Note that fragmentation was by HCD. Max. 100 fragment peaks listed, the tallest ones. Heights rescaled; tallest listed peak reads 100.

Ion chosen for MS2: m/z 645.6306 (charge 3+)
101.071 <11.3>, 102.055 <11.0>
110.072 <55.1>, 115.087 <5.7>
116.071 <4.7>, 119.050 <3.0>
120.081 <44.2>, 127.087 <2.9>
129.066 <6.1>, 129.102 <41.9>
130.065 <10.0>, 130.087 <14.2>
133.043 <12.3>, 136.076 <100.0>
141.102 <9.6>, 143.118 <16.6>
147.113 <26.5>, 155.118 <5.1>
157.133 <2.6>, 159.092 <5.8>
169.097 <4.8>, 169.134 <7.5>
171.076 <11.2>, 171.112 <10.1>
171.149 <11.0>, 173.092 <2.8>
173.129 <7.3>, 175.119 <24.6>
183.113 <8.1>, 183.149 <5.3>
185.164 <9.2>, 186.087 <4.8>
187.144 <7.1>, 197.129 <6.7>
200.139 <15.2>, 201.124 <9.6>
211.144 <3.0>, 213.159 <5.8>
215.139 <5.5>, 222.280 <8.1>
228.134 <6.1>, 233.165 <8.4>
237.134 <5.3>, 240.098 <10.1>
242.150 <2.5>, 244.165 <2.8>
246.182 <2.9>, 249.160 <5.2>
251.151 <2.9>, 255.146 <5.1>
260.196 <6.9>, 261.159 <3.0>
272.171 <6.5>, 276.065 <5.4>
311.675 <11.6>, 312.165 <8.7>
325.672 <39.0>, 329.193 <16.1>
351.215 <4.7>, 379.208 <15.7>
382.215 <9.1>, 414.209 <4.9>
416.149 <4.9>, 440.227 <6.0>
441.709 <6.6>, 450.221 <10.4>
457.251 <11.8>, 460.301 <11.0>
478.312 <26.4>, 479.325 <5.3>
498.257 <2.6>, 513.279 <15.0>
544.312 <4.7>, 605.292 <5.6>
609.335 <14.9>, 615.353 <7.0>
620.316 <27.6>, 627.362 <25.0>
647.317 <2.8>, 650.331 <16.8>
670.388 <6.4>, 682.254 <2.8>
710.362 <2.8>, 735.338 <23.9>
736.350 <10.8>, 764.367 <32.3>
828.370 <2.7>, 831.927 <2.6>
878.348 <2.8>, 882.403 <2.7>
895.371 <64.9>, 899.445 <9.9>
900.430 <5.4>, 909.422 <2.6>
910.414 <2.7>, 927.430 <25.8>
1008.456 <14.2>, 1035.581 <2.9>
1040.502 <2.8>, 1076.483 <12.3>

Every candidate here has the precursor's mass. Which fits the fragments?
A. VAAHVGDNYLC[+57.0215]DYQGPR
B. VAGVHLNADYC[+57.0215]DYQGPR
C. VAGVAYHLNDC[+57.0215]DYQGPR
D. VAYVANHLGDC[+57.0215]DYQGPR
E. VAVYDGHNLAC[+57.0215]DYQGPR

Answer: A, VAAHVGDNYLC[+57.0215]DYQGPR. Count the b and y ions that match: 14 for A, 10 for B, 10 for C, 9 for D and 10 for E.

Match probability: 99%
Fragment ions: imm(Q) = 101.071, imm(H) = 110.072, imm(C(cam)) = 133.043, imm(Y) = 136.076, a(2) = 143.118, b(2) = 171.112, y(1) = 175.119, internal QG = 186.087, internal HV = 237.134, b(3) = 242.150, y(2)-NH3 = 255.146, y(2) = 272.171, internal C[+57.0215]D = 276.065, y(3)-NH3 = 312.165, y(3) = 329.193, a(4) = 351.215, b(4) = 379.208, y(4)-NH3 = 440.227, y(4) = 457.251, y(5) = 620.316, b(7) = 650.331, y(6) = 735.338, b(8) = 764.367, y(7)-NH3 = 878.348, y(7) = 895.371, b(9)-H2O = 909.422, b(9)-NH3 = 910.414, b(9) = 927.430, y(8) = 1008.456